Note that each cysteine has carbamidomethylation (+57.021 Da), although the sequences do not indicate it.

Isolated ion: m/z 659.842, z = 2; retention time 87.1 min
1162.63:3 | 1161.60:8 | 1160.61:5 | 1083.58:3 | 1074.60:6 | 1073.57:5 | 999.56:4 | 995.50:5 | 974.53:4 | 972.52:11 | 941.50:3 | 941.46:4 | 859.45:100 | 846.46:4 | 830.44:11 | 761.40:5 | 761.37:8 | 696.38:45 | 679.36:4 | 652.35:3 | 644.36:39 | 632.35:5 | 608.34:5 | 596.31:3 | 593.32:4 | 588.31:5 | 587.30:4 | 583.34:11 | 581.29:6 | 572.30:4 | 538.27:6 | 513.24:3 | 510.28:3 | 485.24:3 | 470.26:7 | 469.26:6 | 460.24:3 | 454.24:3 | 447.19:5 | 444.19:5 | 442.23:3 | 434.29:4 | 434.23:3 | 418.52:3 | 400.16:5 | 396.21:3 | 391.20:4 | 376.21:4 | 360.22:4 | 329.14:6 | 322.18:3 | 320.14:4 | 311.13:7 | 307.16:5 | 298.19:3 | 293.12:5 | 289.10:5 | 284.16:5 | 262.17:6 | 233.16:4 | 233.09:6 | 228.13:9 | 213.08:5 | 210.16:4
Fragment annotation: 322.18: y2 +FR, 469.26: y3 +F, 696.38: y5 +NI, 859.45: y6 +Y, 972.52: y7 +I, 1073.57: y8 +T, 1160.61: y9 +S, 460.24: b5, 679.36: y5-NH3, 572.30: y9-NH3^2, 329.14: b4-H2O, 442.23: b5-H2O, 228.13: int(NI)
Call: ASSTIYNIFFR
P(correct): 0.99
Runners-up: -
Mods: none
Formula: C62H91N15O17
Calculated mass: 1317.6717 Da
Intensity explained: 42%
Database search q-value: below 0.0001
Source protein: Cytochrome b-c1 complex subunit 9 (qcr9, O74433)
Measured neutral mass: 1317.669 Da
Order taken from the database: A1-S2, N7-I8, F10-R11

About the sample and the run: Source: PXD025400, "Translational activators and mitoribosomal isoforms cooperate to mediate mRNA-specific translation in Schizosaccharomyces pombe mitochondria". organism=Schizosaccharomyces pombe 927. Sample details: material: mitochondria; extract: anti-cMyc immunoprecipitate. enzyme=trypsin. The instrument in this experiment was timsTOF Pro.